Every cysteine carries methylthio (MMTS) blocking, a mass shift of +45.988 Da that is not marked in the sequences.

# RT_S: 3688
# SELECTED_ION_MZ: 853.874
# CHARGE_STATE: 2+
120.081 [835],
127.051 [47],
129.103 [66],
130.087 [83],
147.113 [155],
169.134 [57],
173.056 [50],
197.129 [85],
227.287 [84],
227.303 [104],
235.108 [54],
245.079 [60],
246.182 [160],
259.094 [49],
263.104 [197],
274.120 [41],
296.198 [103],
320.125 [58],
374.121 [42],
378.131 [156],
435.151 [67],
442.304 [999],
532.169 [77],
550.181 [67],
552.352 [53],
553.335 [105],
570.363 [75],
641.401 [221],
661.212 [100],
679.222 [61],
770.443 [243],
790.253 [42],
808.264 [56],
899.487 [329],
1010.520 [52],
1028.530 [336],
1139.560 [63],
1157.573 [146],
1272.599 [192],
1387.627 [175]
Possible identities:
- GDFDDEEEEAQPVVK (near certain)
Modified residues: none; Monoisotopic mass: 1705.7319 Da; Backbone bonds with an ion: 12 of 14; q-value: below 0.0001
Fragment ions:
120.08	imm F
129.10	y1-H2O
130.09	y1-NH3
147.11	y1
169.13	PV-CO internal
173.06	b2
197.13	PV internal
235.11	DF-CO internal
245.08	DE internal
246.18	y2
259.09	EE internal
263.10	DF internal
296.20	PVV internal
320.13	b3
374.12	DEE internal
378.13	DFD internal
435.15	b4
442.30	y4
532.17	b5-H2O
550.18	b5
553.34	y5-NH3
570.36	y5
641.40	y6
661.21	b6-H2O
679.22	b6
770.44	y7
790.25	b7-H2O
808.26	b7
899.49	y8
1010.52	y9-H2O
1028.53	y9
1139.56	y10-H2O
1157.57	y10
1272.60	y11
1387.63	y12

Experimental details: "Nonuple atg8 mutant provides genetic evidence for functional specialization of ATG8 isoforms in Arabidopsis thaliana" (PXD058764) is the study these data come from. Source species: Arabidopsis thaliana. Conditions of this sample: strain: Col-0; material: seedlings, 7-day-old; extract: streptavidin pull-down of biotinylated proteins, on-bead trypsin digest. Protease used: trypsin. Mass spectrometer Orbitrap Exploris 480, fragmentation HCD.